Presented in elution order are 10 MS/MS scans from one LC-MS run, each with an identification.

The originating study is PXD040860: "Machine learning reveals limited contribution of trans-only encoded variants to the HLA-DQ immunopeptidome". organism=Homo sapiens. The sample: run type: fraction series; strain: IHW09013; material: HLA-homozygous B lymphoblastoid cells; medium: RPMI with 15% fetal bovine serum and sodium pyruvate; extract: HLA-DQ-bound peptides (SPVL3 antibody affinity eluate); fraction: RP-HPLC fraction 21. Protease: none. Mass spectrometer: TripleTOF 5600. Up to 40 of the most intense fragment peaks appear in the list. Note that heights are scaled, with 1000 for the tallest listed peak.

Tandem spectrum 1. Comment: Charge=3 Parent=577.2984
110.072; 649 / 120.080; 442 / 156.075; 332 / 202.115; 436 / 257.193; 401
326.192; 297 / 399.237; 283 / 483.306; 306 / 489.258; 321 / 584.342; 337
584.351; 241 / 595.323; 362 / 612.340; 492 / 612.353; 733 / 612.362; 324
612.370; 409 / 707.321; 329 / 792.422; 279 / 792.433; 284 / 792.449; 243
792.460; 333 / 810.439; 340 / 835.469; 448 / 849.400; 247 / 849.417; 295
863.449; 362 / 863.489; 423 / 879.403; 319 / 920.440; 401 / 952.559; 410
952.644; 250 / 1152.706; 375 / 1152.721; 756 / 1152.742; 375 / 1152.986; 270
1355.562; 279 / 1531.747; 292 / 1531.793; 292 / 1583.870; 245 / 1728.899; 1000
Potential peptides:
* RVINEPTAAAM(+15.99)AYGLH	0.99
Chemical formula: C75H120N22O23S; Intensity explained: 39%; Residues the ladder does not order: R1-N4, P6-T7, M11-A12, G14-L15
Annotation: y1 (156.075); y3 (326.192); y4 (489.258); y6 (707.321); y8 (849.400); y9 (920.440); b4 (483.306); b5 (612.340); b7 (810.439); b9 (952.559); b2-NH3++ (120.080); b5-NH3 (595.323); b7-H2O (792.433); b8-H2O (863.489); a5 (584.351); imm H (110.072)

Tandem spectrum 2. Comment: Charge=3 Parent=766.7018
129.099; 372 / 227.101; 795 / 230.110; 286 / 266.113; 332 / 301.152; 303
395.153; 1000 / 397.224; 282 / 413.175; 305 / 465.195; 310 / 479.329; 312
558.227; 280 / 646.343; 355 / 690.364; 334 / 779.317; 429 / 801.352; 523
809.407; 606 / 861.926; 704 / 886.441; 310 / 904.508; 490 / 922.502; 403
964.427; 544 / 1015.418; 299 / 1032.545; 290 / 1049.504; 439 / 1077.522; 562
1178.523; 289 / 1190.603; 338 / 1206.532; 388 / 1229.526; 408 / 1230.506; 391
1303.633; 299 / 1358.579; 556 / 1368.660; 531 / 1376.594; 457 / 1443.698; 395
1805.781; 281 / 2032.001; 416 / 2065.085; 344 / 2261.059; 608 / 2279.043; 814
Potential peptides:
* EGPEYWDRNTQIYKAQAQT	0.90
Chemical formula: C101H148N28O34; Intensity explained: 45%; Residues the ladder does not order: E1-E4, W6-Q11, K14-T19
Annotation: y6 (646.343); y7 (809.407); y8 (922.502); y14++ (861.926); b4 (413.175); b11 (1376.594); y2-H2O (230.110); y3-H2O (301.152); y8-H2O (904.508); y9-H2O (1032.545); b3-H2O (266.113); b4-H2O (395.153); b5-H2O (558.227); b8-H2O (1015.418); b10-H2O (1230.506); b11-H2O (1358.579); internal PE (227.101)

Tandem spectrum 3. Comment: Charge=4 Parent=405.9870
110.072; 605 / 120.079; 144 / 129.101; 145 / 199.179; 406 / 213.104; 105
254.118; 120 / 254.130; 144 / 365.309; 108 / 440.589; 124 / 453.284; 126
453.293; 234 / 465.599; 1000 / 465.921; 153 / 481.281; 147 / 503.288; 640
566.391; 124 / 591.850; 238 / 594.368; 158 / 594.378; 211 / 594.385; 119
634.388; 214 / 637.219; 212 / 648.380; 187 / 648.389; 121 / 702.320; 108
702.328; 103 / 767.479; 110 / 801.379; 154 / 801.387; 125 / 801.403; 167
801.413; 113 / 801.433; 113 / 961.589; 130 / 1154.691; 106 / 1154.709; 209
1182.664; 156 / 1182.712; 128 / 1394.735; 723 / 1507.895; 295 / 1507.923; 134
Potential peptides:
* LINRPIIVFRGEHG	0.90
Chemical formula: C74H121N23O18; Intensity explained: 50%; Residues the ladder does not order: N3-P5, F9-E12, H13-G14
Annotation: y2 (213.104); y6 (702.328); y7 (801.403); y12 (1394.735); y12+++ (465.599); y13 (1507.895); y13+++ (503.288); b5 (594.368); a2 (199.179); imm H (110.072); imm F (120.079)

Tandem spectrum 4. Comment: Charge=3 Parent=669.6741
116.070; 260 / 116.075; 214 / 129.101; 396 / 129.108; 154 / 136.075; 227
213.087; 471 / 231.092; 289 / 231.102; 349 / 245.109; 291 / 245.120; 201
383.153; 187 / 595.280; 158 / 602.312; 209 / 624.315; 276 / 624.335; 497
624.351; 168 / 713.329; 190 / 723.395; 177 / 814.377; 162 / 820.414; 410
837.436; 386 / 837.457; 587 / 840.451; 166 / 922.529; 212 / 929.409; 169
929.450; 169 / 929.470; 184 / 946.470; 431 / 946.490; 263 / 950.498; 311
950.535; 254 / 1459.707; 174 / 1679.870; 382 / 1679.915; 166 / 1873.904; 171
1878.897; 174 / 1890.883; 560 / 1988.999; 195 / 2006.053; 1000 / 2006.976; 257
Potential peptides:
* KLNMHVNIQTGKWEPDP	0.99
Chemical formula: C89H139N25O26S; Intensity explained: 41%; Residues the ladder does not order: L2-H5, T10-E14
Annotation: y1 (116.070); y2 (231.102); y8 (929.450); y16 (1878.897); b5 (624.335); b6 (723.395); b7 (837.436); b8 (950.535); b14 (1679.870); b14++ (840.451); b16++ (946.470); y2-H2O (213.087); b7-NH3 (820.414); b16-H2O (1873.904); a8 (922.529); internal NMH (383.153)

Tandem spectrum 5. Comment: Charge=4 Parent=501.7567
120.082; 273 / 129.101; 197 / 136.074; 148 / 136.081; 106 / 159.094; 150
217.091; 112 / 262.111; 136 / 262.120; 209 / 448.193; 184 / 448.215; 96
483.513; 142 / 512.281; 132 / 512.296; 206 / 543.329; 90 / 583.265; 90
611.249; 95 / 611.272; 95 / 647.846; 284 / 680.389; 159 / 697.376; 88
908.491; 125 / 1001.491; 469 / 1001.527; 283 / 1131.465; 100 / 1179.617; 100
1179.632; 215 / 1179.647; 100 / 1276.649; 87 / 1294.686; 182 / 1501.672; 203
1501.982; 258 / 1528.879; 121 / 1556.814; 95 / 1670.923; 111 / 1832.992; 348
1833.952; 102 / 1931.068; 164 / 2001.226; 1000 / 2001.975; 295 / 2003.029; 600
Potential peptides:
* FNWYVDGVEVHNAKTKP	0.90
Chemical formula: C93H134N24O26; Intensity explained: 27%; Residues the ladder does not order: F1-N2, G7-V8, E9-P17
Annotation: y9++ (512.281); y11 (1179.647); y12 (1294.686); y12++ (647.846); y13++ (697.376); y14 (1556.814); b2 (262.120); b3 (448.193); b4 (611.272); y12-H2O (1276.649); a4 (583.265); imm F (120.082); imm Y (136.074); imm W (159.094)

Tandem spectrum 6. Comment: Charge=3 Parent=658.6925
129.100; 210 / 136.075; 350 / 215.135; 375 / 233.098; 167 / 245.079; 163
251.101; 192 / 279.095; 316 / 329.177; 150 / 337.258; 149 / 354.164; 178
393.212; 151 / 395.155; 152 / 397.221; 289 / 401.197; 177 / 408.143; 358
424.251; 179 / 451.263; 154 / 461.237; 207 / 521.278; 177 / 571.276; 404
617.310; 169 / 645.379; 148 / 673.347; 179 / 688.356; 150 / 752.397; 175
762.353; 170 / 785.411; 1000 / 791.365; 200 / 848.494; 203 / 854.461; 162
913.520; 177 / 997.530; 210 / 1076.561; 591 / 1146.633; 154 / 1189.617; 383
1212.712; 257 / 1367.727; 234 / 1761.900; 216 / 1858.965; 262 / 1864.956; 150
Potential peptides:
* YDEILQSKVLPSKEEPV	0.99
Chemical formula: C89H144N20O30; Intensity explained: 56%; Residues the ladder does not order: Y1-D2, I4-Q6, S7-K8, S12-E15, P16-V17
Annotation: y2 (215.135); y6 (688.356); y7 (785.411); y7++ (393.212); y9 (997.530); y11 (1212.712); y15++ (848.494); b2 (279.095); b3 (408.143); b6 (762.353); b9 (1076.561); b10 (1189.617); a2 (251.101); internal DE (245.079); internal LQS (329.177); internal PSKEE (571.276); imm Y (136.075)

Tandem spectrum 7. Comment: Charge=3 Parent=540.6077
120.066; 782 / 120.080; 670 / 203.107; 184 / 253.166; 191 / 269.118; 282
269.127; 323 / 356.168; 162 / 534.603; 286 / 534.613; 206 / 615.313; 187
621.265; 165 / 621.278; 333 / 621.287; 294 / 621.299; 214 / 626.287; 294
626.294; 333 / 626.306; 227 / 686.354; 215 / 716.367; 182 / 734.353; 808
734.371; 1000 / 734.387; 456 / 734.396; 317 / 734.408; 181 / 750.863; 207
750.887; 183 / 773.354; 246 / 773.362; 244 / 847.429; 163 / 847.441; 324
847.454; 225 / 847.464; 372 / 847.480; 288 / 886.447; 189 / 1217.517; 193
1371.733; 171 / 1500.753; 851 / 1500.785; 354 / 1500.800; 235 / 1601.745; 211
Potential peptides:
* APGNSAGAFLIRESET	0.90
Chemical formula: C69H110N20O25; Intensity explained: 45%; Residues the ladder does not order: A1-A8, R12-S14
Annotation: y1 (120.066); y5 (621.287); y6 (734.371); y7 (847.454); b8 (626.287); b9 (773.354); b10 (886.447); b14++ (686.354); b15 (1500.753); b15++ (750.887); y6-H2O (716.367); p-H2O+++ (534.603); internal PGN (269.127); imm F (120.080)

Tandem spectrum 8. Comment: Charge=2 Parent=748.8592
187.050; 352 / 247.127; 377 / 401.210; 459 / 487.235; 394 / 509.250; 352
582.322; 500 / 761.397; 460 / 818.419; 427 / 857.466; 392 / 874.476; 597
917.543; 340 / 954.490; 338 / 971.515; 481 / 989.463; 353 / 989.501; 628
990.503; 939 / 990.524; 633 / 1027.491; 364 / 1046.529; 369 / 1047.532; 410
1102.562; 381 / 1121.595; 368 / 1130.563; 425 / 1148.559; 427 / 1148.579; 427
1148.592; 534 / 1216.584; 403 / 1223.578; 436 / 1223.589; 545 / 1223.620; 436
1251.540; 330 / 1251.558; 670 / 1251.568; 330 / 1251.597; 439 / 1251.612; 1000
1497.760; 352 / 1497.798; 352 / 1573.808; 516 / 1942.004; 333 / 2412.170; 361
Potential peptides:
* EQLRAYLDGTCVE	0.90
Chemical formula: C63H101N17O23S; Intensity explained: 23%; Residues the ladder does not order: E1-Y6, T10-C11, V12-E13
Annotation: y2 (247.127); b6 (761.397); b7 (874.476); b8 (989.501); b9 (1046.529); b7-NH3 (857.466); b8-H2O (971.515); b10-NH3 (1130.563); b9 isotope (1047.532)

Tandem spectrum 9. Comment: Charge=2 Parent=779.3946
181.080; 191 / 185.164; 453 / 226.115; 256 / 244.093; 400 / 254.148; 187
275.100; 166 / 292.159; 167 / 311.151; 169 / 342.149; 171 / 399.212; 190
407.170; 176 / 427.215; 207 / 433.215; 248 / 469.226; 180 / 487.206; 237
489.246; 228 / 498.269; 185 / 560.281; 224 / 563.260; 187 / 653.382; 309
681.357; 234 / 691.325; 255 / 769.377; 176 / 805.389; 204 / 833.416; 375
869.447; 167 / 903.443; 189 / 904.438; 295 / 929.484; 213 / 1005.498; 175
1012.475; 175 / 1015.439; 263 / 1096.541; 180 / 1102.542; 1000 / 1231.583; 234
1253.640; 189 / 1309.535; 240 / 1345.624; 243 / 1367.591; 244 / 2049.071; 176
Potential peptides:
* VINEPTAAAMAYGLH	0.99
Chemical formula: C69H108N18O21S; Intensity explained: 32%; Residues the ladder does not order: V1-I2, Y12-H15
Annotation: y4 (489.246); y5 (560.281); y6 (691.325); y9 (904.438); y10 (1005.498); y11 (1102.542); y12 (1231.583); y13 (1345.624); a2 (185.164)

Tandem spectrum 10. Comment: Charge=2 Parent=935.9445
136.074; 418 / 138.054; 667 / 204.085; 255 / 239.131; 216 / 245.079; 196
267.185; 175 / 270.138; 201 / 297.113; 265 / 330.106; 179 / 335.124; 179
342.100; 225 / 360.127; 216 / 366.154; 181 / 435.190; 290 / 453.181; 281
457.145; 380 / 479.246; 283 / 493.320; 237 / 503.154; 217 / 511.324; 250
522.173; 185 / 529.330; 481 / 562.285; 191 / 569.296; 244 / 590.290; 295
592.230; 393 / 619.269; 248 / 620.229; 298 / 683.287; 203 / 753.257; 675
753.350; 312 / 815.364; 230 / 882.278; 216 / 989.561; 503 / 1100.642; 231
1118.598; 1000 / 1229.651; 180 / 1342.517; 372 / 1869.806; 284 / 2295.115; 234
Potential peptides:
* KTVSIPSYIEPEDDYD	0.90
Chemical formula: C83H123N17O32; Intensity explained: 32%; Residues the ladder does not order: K1-I5, P6-I9, P11-D16
Annotation: y6 (753.257); y7 (882.278); y11 (1342.517); b5 (529.330); b9 (989.561); b10 (1118.598); b5-H2O (511.324); imm Y (136.074)